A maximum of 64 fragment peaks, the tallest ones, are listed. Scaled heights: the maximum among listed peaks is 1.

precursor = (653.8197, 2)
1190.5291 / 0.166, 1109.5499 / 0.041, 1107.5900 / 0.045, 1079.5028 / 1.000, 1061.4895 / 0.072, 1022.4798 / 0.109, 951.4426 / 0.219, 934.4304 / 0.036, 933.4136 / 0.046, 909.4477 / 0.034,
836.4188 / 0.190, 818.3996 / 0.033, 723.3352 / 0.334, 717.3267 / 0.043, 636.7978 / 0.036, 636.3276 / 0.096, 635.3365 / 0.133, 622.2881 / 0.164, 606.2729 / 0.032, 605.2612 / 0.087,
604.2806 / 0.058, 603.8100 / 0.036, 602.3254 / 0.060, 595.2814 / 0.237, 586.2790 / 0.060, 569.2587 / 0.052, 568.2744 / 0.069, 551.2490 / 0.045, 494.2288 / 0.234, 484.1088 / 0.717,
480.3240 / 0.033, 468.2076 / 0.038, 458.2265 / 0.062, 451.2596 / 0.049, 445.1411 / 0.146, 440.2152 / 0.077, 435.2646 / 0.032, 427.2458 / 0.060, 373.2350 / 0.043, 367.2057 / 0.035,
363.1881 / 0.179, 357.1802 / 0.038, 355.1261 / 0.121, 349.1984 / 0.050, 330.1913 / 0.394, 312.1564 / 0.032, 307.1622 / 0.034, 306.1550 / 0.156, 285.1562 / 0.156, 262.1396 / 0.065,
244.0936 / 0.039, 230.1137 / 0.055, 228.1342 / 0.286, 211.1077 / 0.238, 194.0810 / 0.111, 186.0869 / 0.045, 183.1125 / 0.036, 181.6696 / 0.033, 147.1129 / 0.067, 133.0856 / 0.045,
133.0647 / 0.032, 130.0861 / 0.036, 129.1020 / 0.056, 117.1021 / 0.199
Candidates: {"VQGADLTQMTDK": "firm"}
Precursor error: +1.1 ppm
Bond coverage: 11 of 11
Residues the ladder does not order: none
Annotated peaks: 147.11 -> y1; 262.14 -> y2; 363.19 -> y3; 494.23 -> y4; 622.29 -> y5; 723.34 -> y6; 836.42 -> y7; 951.44 -> y8; 1022.48 -> y9; 1079.50 -> y10; 604.28 -> y11^2; 228.13 -> b2; 285.16 -> b3; 129.10 -> y1-H2O; 130.09 -> y1-NH3; 605.26 -> y5-NH3; 1061.49 -> y10-H2O; 1190.53 -> y11-NH3; 595.28 -> y11-H2O^2; 211.11 -> b2-NH3; 186.09 -> int(QG); 230.11 -> int(TQ); 244.09 -> int(GAD); 357.18 -> int(GADL); 458.23 -> int(DLTQ)

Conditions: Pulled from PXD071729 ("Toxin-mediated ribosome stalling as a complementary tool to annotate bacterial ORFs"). The origin of the sample is Mycobacterium tuberculosis H37Rv. The protease used was trypsin. Instrument = Orbitrap Eclipse.